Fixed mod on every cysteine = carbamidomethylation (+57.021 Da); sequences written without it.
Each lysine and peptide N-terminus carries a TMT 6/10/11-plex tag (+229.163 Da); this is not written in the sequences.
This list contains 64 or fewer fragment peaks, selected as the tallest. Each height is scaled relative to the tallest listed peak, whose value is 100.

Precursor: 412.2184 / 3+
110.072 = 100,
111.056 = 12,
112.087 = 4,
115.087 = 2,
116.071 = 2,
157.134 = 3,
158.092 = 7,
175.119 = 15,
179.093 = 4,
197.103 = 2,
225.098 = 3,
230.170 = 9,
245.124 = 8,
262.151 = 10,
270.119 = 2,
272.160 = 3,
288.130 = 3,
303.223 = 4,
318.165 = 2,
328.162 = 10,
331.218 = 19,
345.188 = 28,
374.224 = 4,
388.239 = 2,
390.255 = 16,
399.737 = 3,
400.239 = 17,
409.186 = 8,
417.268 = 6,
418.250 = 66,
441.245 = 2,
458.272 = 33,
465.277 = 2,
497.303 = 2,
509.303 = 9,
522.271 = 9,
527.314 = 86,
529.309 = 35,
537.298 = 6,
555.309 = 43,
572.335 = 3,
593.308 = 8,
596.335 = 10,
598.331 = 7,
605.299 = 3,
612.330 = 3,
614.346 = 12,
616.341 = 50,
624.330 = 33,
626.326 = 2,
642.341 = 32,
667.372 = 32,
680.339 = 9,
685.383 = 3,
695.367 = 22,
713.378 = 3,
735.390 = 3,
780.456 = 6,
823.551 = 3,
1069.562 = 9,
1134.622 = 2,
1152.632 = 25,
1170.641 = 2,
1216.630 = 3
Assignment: TSHSAIM[Oxidation]SR [secure]
Mods: oxidation on M7
Molecular formula: C47[13C]4H88N15[15N]O17S
Monoisotopic mass: 1233.6339 Da
Intensity explained: 79%
Bonds covered: 8 of 8
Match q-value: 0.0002
Precursor neutral mass: 1233.633 Da
Ion assignments:
ion	m/z
y1	175.119
y2	262.151
y3	409.186
y4	522.271
y5	593.308
y6	680.339
b1	331.218
b2	418.250
b3	555.309
b4	642.341
b5	713.378
y1-NH3	158.092
y2-NH3	245.124
y3-CH4SO	345.188
y4-CH4SO	458.272
y5-CH4SO	529.309
y6-CH4SO	616.341
b2-H2O	400.239
b3-H2O	537.298
b4-H2O	624.330
b5-H2O	695.367
a1	303.223
a2	390.255
a3	527.314
a4	614.346
a5	685.383
SH-CO internal	197.103
SH internal	225.098
SAI internal	272.160
immonium H	110.072
immonium R-NH3	112.087
cleaved tag	230.170

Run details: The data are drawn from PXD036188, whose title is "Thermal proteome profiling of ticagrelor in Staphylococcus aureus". The origin of the sample is Staphylococcus aureus. Recorded for this sample: tmt mix: ticagrelor doses and temperatures (2D thermal proteome profiling). Protein digestion was performed with trypsin. MS instrument: Q Exactive.